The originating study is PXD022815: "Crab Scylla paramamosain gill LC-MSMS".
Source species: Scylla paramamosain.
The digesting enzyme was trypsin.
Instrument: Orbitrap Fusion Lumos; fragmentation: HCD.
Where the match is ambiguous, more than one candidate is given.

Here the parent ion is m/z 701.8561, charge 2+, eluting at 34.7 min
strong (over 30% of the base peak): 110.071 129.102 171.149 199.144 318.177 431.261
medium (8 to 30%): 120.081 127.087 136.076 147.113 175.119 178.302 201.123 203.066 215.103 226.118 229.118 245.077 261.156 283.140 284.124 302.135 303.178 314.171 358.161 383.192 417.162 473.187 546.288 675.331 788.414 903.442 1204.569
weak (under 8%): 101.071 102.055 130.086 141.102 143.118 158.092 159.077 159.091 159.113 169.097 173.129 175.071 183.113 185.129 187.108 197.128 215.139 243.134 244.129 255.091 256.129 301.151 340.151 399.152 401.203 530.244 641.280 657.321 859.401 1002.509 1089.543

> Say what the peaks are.
147.113 y1, 261.156 y2, 318.177 y3, 431.261 y4, 546.288 y5, 675.331 y6, 788.414 y7, 903.442 y8, 1002.509 y9, 1089.543 y10, 1204.569 y11, 199.144 b2, 314.171 b3, 401.203 b4, 129.102 y1-H2O, 130.086 y1-NH3, 244.129 y2-NH3, 301.151 y3-NH3, 657.321 y6-H2O, 383.192 b4-H2O, 171.149 a2, 159.113 int SV-CO, 169.097 int SV-H2O, 175.071 int DS-CO, 187.108 int SV, 201.123 int DI-CO, 203.066 int DS, 215.103 int VD, 215.139 int IE-CO, 229.118 int DI, 243.134 int IE, 245.077 int ED, 284.124 int VDS-H2O, 302.135 int VDS, 340.151 int DIE-H2O, 358.161 int DIE, 417.162 int DSVD, 473.187 int DIED, 102.055 Imm-E

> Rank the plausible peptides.
VVDSVDIEDLGNK
Certainty: 0.99

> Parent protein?
Iron-binding zinc finger CDGSH type domain-containing protein (O3P69_016508, A0AAW0TDK0), residues 52 to 64.

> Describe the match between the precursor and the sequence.
The expected m/z is 701.8566, making the error -0.8 ppm.